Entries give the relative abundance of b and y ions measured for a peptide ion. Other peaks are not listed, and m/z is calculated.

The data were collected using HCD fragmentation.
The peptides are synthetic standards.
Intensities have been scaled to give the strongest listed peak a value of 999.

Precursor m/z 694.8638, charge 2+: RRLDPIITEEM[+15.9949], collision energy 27
166.053|80 = y1; 295.096|40 = y2; 313.210|30 = b2; 424.138|10 = y3; 426.294|20 = b3; 432.774|60 = b7^2
483.298|30 = b8^2; 525.186|100 = y4; 541.320|999 = b4; 547.819|170 = b9^2; 612.341|240 = b10^2; 638.270|50 = y5
751.457|20 = b6; 848.407|569 = y7; 864.541|40 = b7; 1094.632|20 = b9; 1223.674|20 = b10

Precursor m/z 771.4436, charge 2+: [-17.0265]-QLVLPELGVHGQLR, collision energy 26
175.119|20 = y1; 288.203|20 = y2; 324.192|290 = b3; 416.262|10 = y3; 437.276|110 = b4; 440.262|40 = y8^2
473.283|100 = y4; 535.306|10 = b10^2; 553.309|999 = y10^2; 609.851|200 = y11^2; 610.342|260 = y5; 659.385|20 = y12^2
663.371|40 = b6; 709.410|30 = y6; 766.432|230 = y7; 776.455|20 = b7; 833.477|10 = b8; 879.516|110 = y8
1008.559|60 = y9; 1069.604|40 = b10; 1105.611|779 = y10; 1218.695|20 = y11; 1254.684|10 = b12; 1367.768|10 = b13

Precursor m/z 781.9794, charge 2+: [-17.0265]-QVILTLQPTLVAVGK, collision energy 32
147.113|50 = y1; 204.134|220 = y2; 303.203|100 = y3; 324.192|440 = b3; 374.240|250 = y4; 392.750|20 = y8^2
437.276|210 = b4; 456.779|10 = y9^2; 473.308|120 = y5; 538.324|390 = b5; 586.392|40 = y6; 651.408|30 = b6
687.440|40 = y7; 784.493|999 = y8; 912.551|240 = y9; 1025.635|260 = y10; 1126.683|260 = y11; 1239.767|30 = y12

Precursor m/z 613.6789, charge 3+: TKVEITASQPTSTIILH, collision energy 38
156.077|999 = y1; 230.150|220 = b2; 269.161|480 = y2; 286.176|10 = b5^2; 329.218|130 = b3; 336.700|30 = b6^2
342.208|60 = y6^2; 372.219|30 = b7^2; 382.245|240 = y3; 415.735|10 = b8^2; 441.258|90 = y8^2; 458.261|170 = b4
495.329|80 = y4; 571.345|150 = b5; 596.377|80 = y5; 672.393|110 = b6; 683.409|140 = y6; 743.430|100 = b7
784.456|110 = y7; 830.462|40 = b8; 881.509|180 = y8; 958.520|40 = b9

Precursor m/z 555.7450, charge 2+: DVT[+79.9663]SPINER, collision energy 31
175.119|70 = y1; 215.103|150 = b2; 304.162|30 = y2; 314.674|180 = y5^2; 358.190|30 = y6^2; 396.117|60 = b3
418.204|90 = y3; 531.289|90 = y4; 628.341|999 = y5; 715.373|310 = y6; 896.387|20 = y7

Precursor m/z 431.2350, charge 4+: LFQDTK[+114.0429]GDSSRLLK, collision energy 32
147.113|549 = y1; 260.197|170 = y2; 261.160|270 = b2; 352.227|519 = y6^2; 389.218|100 = b3; 409.740|130 = y7^2
438.251|999 = y8^2; 525.942|70 = b13^3; 536.950|60 = y13^3; 559.320|220 = y9^2; 609.844|170 = y10^2; 616.414|170 = y5
667.357|490 = y11^2; 703.446|460 = y6; 731.386|170 = y12^2; 788.410|130 = b13^2; 818.473|150 = y7; 875.495|759 = y8